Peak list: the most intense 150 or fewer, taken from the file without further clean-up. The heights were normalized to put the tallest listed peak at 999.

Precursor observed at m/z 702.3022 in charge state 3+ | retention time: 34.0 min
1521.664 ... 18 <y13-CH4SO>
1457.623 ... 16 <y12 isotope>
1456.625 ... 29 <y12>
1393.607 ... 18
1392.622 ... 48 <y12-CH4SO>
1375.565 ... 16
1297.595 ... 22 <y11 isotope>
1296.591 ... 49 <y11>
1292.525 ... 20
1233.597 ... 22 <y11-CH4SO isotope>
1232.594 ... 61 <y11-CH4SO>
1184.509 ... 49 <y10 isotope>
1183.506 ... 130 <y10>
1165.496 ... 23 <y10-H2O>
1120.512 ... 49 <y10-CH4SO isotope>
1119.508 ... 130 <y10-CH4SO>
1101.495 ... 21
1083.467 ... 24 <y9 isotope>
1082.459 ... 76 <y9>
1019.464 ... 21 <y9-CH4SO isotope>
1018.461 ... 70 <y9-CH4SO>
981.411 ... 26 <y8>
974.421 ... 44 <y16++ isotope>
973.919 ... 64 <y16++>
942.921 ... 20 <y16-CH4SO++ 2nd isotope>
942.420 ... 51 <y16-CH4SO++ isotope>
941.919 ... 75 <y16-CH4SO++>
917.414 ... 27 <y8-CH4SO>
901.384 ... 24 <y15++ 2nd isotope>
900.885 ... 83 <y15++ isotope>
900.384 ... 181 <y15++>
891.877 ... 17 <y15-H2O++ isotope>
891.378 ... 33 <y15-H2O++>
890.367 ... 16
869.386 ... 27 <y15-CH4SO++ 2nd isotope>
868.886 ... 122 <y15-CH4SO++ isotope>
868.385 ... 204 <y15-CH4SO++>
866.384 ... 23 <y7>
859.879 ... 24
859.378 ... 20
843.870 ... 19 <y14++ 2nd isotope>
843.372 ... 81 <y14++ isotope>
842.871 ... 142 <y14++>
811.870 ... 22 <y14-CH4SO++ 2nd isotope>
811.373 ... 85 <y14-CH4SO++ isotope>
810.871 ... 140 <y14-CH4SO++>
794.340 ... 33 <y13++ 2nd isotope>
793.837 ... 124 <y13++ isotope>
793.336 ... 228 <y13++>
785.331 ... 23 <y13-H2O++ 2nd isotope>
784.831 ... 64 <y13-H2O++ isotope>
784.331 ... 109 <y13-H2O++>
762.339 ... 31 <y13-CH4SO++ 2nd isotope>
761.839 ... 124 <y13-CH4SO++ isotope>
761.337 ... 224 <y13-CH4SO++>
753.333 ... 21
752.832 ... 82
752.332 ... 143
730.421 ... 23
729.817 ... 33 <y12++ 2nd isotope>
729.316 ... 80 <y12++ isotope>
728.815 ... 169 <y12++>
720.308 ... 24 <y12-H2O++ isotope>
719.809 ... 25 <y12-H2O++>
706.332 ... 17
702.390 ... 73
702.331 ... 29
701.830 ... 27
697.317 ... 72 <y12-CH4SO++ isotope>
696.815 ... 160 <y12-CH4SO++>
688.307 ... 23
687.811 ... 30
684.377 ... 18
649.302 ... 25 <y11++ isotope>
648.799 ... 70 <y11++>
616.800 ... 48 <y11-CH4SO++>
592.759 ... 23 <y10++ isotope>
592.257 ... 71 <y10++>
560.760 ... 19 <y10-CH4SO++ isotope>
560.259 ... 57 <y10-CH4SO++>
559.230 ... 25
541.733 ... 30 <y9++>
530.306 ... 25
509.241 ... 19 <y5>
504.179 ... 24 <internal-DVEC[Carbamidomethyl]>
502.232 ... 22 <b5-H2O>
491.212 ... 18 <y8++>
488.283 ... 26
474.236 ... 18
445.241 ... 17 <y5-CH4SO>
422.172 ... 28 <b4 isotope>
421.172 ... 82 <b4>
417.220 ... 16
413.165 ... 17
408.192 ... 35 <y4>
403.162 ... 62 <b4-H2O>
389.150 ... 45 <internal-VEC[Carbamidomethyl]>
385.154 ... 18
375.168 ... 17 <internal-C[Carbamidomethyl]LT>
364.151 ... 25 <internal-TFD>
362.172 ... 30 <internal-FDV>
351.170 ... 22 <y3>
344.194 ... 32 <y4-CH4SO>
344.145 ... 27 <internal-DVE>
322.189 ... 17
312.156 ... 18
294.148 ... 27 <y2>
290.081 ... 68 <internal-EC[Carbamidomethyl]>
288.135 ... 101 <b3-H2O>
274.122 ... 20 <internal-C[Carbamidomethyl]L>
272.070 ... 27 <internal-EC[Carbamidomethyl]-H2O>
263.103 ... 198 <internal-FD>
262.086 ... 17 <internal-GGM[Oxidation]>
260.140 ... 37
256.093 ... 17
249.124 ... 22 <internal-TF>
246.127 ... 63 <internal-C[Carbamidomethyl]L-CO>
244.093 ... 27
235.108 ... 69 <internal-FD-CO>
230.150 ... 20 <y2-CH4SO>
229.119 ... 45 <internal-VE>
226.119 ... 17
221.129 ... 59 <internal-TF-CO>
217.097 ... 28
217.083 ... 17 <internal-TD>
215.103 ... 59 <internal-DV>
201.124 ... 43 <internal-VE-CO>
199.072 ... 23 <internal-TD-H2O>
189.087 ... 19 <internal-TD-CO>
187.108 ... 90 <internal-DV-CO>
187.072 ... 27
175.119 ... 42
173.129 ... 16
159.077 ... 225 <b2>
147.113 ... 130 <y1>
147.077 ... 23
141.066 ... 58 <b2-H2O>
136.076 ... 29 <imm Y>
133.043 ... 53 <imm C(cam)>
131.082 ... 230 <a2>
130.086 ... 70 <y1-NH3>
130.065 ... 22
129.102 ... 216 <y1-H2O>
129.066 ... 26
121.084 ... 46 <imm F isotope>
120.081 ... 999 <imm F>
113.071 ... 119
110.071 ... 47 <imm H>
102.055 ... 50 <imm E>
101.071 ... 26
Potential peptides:
  GTFDVEC[Carbamidomethyl]LTTDH[Carbamidomethyl]YTGGM[Oxidation]K - 0.75
Precursor neutral mass: 2103.885 Da

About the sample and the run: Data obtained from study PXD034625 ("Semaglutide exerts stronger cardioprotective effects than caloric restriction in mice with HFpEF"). The sample analysed here came from Mus musculus. Aged female mice were fed a high-fat diet with angiotensin II infusion to model HFpEF, then treated with semaglutide, vehicle or pair feeding, and compared with chow controls. Left ventricle and plasma proteomes were measured. Experimental condition: material: blood plasma. The digest was prepared with trypsin. MS/MS fragmentation: HCD.